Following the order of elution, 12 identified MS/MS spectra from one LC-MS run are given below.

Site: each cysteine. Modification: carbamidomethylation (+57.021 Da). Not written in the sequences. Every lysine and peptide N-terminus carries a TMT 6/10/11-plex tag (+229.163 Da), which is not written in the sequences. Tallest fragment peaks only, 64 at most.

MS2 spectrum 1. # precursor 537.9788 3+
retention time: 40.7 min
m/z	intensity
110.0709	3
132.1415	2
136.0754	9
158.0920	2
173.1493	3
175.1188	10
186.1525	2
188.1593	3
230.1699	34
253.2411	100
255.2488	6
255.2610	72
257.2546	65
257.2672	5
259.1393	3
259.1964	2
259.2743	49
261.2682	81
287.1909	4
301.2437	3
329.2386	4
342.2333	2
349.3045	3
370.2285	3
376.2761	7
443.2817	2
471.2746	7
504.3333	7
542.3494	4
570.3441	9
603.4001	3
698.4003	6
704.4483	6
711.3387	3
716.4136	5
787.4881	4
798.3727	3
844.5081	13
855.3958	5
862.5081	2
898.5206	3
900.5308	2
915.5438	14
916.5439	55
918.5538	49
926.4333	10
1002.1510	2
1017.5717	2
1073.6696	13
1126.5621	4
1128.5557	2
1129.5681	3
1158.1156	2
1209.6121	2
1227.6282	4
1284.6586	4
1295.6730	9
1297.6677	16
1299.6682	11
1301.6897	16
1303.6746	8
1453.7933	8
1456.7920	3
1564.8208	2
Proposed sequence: VKAGSGNTYTR
Estimated probability: 90%
Fragment annotation: tag ion 230.1699; y_9 926.4333; y_1 175.1188; Imm-Y 136.0754; y_8 855.3958; b_1 329.2386; a_1 301.2437; y_6 711.3387; y_7 798.3727; y_2-NH3 259.1393; y_1-NH3 158.0920

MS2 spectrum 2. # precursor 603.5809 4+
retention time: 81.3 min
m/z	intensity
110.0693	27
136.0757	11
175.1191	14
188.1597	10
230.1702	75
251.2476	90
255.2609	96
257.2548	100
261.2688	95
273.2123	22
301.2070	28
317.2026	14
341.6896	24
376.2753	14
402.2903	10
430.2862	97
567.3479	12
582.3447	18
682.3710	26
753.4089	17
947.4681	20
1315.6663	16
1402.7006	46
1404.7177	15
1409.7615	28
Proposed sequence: SLHDAVSSETSGDYKK
Estimated probability: 90%
Fragment annotation: b_2 430.2862; tag ion 230.1702; Imm-H 110.0693; b_4 682.3710; b_4++ 341.6896; b_5 753.4089; b_1 317.2026; y_1 376.2753; b_3 567.3479; Imm-Y 136.0757; a_2 402.2903

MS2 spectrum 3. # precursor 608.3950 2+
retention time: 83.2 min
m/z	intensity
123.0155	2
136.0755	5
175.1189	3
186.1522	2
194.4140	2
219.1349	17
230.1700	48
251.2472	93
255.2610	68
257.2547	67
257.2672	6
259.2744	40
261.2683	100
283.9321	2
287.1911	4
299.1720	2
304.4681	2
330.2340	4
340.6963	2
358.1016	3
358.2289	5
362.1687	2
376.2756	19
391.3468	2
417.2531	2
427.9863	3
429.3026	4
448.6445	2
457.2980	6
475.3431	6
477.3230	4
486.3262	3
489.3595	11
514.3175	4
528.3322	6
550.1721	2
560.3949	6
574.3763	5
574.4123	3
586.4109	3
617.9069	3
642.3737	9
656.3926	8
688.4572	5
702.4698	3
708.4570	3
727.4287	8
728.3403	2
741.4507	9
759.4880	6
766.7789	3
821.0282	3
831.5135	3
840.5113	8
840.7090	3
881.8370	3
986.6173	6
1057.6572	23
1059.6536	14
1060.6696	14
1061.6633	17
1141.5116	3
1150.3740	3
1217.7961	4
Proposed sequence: GAVAQAIK
Estimated probability: 85%
Also possible: GAVAQALK (confidence 5%)
The I/L forms fit the peaks equally well.
Fragment annotation for the leading candidate: tag ion 230.1700; y_1 376.2756; y_2 489.3595; b_7 840.5113; b_5 656.3926; b_6 727.4287; y_5 759.4880; b_4 528.3322; b_3 457.2980; y_3 560.3949; b_2 358.2289; y_4 688.4572; b_1 287.1911; a_2 330.2340; a_3 429.3026

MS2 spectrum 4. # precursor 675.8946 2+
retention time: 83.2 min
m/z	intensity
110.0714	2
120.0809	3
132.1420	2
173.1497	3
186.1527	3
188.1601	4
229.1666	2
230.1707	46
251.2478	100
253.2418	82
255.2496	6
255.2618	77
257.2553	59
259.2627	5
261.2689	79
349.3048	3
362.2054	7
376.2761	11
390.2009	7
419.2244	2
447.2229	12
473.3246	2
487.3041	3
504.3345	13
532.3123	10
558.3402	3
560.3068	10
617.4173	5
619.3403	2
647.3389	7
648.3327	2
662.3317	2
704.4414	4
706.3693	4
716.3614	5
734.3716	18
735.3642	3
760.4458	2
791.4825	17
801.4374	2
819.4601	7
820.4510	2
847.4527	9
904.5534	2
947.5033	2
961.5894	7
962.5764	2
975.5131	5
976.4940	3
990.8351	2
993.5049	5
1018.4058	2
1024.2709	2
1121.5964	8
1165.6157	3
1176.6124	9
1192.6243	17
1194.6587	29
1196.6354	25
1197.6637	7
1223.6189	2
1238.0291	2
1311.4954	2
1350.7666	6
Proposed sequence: CGISSIQK
Estimated probability: 99%
Fragment annotation: tag ion 230.1707; b_5 734.3716; y_5 791.4825; y_2 504.3345; b_2 447.2229; y_1 376.2761; b_3 560.3068; a_3 532.3123; b_6 847.4527; a_1 362.2054; b_4 647.3389; y_7 961.5894; a_6 819.4601; b_1 390.2009; y_3 617.4173; b_5-H2O 716.3614; b_7 975.5131; y_2-NH3 487.3041; a_2 419.2244; a_4 619.3403

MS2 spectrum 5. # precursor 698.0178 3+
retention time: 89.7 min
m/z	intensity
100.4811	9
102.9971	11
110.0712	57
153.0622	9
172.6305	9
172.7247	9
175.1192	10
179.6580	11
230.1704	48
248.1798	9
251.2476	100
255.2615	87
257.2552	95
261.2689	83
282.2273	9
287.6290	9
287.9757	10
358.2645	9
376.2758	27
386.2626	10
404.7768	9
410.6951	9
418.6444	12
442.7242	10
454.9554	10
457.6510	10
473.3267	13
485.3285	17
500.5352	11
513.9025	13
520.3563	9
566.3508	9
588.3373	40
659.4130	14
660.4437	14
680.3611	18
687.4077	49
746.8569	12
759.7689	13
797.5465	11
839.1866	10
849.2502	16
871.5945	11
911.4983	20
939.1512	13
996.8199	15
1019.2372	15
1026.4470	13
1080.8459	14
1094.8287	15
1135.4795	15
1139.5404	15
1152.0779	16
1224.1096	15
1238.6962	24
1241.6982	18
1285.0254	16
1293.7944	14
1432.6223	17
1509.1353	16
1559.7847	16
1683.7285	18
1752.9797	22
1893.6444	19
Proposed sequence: MVQVHELGCEGCSK
Estimated probability: 90%
Fragment annotation: Imm-H 110.0712; b_4 687.4077; tag ion 230.1704; b_3 588.3373; y_1 376.2758; y_4 680.3611; y_8 1139.5404; a_4 659.4130; y_7 1026.4470; y_1-H2O 358.2645

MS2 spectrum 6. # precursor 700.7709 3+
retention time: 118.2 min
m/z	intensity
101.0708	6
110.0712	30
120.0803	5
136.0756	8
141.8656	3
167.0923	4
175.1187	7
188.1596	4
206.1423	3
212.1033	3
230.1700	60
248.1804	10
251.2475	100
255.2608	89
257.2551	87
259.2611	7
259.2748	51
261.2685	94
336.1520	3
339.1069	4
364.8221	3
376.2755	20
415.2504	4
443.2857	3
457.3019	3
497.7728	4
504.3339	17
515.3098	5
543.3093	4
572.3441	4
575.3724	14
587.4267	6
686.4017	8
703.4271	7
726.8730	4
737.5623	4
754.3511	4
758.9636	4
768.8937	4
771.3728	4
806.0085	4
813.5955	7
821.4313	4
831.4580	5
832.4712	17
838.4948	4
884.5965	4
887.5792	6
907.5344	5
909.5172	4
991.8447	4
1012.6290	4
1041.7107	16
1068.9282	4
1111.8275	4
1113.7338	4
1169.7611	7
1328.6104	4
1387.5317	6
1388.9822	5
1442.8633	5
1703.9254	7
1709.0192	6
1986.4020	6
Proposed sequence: KLLIDQVEQAQK
Estimated probability: 90%
Fragment annotation: tag ion 230.1700; y_1 376.2755; y_5 832.4712; y_2 504.3339; b_5 1041.7107; y_3 575.3724; y_4-NH3 686.4017; b_3 813.5955; b_6 1169.7611; y_4 703.4271; Imm-Q 101.0708; b_1 587.4267

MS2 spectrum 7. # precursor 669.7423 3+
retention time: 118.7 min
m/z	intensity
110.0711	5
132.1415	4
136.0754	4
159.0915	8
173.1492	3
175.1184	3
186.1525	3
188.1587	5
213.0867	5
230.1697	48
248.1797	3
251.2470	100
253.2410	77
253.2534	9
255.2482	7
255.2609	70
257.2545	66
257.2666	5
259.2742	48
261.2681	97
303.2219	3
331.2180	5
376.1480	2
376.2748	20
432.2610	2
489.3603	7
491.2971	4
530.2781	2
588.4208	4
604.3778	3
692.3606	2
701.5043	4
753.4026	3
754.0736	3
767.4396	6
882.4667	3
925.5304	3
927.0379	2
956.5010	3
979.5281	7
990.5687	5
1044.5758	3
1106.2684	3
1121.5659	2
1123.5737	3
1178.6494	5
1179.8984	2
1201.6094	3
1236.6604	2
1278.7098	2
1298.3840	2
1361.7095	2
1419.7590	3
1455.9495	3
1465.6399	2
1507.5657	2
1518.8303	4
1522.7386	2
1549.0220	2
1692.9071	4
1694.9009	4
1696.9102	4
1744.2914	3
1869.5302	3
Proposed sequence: TTLKDCELVLK
Estimated probability: 90%
Fragment annotation: tag ion 230.1697; y_1 376.2748; y_2 489.3603; y_6 990.5687; b_1 331.2180; y_4 701.5043; y_3 588.4208; b_9 1518.8303; b_8 1419.7590; a_1 303.2219; b_2 432.2610

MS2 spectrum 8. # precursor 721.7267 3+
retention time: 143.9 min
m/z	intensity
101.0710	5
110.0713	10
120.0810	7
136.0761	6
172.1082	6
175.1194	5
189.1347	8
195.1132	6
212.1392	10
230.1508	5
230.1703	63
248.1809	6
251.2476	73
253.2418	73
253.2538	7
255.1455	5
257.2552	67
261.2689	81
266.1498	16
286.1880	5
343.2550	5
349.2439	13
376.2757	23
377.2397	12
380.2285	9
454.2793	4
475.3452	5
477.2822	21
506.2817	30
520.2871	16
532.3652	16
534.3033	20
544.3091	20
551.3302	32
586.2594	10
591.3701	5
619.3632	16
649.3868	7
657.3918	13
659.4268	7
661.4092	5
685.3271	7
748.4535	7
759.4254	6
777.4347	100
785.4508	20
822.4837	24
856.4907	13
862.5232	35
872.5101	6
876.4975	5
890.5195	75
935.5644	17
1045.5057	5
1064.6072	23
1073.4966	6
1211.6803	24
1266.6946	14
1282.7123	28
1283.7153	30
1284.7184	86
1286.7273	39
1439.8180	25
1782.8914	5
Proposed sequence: WQIQACSALTNEGVK
Estimated probability: 90%
Fragment annotation: tag ion 230.1703; y_1 376.2757; b_2 544.3091; b_4 785.4508; y_3 532.3652; b_5 856.4907; b_3 657.3918; y_2 475.3452; y_6 876.4975; Imm-Q 101.0710; y_4 661.4092

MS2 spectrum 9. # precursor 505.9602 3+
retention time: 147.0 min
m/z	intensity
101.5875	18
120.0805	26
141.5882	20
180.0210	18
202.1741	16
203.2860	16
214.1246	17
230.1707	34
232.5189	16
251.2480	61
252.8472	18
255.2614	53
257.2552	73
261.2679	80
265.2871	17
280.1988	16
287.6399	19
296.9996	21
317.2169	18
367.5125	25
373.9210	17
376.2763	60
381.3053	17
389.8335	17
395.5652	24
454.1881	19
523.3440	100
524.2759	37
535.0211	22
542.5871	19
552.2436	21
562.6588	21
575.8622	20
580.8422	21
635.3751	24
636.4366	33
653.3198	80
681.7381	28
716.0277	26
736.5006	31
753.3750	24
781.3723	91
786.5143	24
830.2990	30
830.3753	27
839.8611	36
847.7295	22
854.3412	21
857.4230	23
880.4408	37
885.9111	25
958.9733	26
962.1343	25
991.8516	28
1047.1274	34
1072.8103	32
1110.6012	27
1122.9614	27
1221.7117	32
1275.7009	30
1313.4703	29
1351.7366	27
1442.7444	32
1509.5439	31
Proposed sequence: YMEQVIFK
Estimated probability: 99%
Fragment annotation: y_2 523.3440; b_4 781.3723; b_3 653.3198; y_1 376.2763; b_2 524.2759; b_5 880.4408; tag ion 230.1707; y_3 636.4366; Imm-F 120.0805

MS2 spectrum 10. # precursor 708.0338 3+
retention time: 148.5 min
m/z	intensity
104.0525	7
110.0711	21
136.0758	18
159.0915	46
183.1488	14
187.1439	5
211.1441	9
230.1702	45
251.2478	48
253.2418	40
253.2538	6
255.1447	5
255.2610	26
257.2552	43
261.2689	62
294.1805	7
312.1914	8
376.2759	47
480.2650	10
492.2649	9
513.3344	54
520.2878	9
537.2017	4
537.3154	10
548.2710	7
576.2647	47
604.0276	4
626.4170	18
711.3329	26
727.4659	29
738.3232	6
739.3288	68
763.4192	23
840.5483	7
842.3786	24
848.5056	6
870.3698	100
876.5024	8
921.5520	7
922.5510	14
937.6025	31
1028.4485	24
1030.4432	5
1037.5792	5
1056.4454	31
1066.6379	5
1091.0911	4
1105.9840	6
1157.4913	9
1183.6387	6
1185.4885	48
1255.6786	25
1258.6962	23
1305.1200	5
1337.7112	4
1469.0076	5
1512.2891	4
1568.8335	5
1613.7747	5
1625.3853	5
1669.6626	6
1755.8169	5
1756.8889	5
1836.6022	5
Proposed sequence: EGCYMWEPLTLHK
Estimated probability: 99%
Fragment annotation: b_5 870.3698; b_4 739.3288; y_2 513.3344; b_7 1185.4885; b_3 576.2647; y_1 376.2759; Imm-W 159.0915; tag ion 230.1702; b_6 1056.4454; y_6 937.6025; y_4 727.4659; a_4 711.3329; a_6 1028.4485; a_5 842.3786; Imm-H 110.0711; Imm-Y 136.0758; y_3 626.4170; int PL-CO 183.1488; int PL 211.1441; a_7 1157.4913; int PLT 312.1914; Imm-M 104.0525; int PLT-H2O 294.1805; y_5 840.5483; a_3 548.2710; y_7 1066.6379
Looks chimeric with: FDLTGIPPAPR, charge 2, m/z 706.91; its peaks: b_2 492.2649; y_5 537.3154; b_5 763.4192; b_6 876.5024; y_9 921.5520

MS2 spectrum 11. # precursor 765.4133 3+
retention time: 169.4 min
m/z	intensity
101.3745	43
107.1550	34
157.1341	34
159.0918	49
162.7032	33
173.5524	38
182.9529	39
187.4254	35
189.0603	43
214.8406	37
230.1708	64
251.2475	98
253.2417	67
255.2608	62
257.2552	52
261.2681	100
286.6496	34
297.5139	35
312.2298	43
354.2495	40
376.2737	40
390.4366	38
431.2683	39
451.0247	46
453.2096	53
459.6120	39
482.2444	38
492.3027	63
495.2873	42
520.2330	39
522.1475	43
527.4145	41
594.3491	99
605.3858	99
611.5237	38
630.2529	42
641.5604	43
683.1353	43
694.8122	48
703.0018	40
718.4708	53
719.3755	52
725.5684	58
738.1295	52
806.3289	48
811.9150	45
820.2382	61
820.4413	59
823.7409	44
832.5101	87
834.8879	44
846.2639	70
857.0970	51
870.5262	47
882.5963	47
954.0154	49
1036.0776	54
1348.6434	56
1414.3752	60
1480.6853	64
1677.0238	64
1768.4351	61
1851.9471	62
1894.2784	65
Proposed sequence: YVLINWQGEAAPESMK
Estimated probability: 90%
Fragment annotation: y_3 594.3491; b_3 605.3858; b_5 832.5101; tag ion 230.1708; b_2 492.3027; y_5 820.4413; b_4 718.4708; Imm-W 159.0918; y_1 376.2737

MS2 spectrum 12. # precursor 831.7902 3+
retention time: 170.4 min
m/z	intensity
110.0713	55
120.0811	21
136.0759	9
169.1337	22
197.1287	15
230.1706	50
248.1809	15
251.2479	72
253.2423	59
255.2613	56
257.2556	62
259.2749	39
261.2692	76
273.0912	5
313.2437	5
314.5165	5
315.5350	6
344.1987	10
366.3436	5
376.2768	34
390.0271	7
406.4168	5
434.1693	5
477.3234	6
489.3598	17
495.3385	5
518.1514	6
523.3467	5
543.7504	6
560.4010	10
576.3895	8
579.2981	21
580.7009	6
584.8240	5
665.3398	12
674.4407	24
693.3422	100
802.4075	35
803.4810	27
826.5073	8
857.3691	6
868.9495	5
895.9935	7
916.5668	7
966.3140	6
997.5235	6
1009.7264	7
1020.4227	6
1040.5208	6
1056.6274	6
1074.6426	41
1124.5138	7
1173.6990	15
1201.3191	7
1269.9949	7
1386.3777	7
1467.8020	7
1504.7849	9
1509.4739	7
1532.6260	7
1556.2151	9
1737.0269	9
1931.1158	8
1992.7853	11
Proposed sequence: YGENHPVFFVGTLENALK
Estimated probability: 99%
Fragment annotation: b_4 693.3422; Imm-H 110.0713; tag ion 230.1706; y_8 1074.6426; y_1 376.2768; y_5 803.4810; y_4 674.4407; b_3 579.2981; Imm-F 120.0811; y_2 489.3598; y_9 1173.6990; y_3 560.4010; int PVF 344.1987; Imm-Y 136.0759; y_6 916.5668; y_8-H2O 1056.6274

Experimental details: Sample: Mytilus galloprovincialis. Sample conditions: run type: fraction series; material: gills; mixed conditions: control, solvent control (acetone) and TDCPP 10 µg/L at 7 and 28 days; extract: high pH reversed-phase peptide fraction; fraction: fraction 6. Protease: trypsin. Spectra from LTQ Orbitrap Elite.